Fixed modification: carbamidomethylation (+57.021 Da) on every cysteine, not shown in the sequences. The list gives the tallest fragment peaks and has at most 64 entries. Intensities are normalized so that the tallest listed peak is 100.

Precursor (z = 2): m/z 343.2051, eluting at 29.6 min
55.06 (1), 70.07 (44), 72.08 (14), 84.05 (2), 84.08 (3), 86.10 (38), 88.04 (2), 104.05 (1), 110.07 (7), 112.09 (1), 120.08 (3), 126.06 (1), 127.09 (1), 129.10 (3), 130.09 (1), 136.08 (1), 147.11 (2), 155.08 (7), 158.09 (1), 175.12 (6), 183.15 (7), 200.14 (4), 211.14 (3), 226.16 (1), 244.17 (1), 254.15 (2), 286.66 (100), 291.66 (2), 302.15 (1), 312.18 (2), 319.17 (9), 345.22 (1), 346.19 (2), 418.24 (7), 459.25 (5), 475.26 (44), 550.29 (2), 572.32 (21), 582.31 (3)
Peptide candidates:
#1 LPGVSGR	99%
Intensity explained: 86%
Backbone bonds with an ion: 5 of 6
From protein: E3 ubiquitin-protein ligase TRIM65 (TRIM65, Q6PJ69)
Residues: 443-449
Order not shown by the fragments: S5-G6
Assignments: 286.66 y6^2+ | 475.26 y5 | 70.07 Imm-P | 86.10 Imm-L/I | 572.32 y6 | 72.08 Imm-V | 319.17 y3 | 418.24 y4 | 155.08 int(PG) | 183.15 a2 | 175.12 y1 | 211.14 b2 | 254.15 int(PGV) | 302.15 y3-17 | 127.09 int(PG-28) | 112.09 Imm-R-17 | 158.09 y1-17

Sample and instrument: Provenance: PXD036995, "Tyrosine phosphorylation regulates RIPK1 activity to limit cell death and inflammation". Sample source (organism): Homo sapiens. Digestion protease: trypsin. Setup: Orbitrap Fusion, HCD.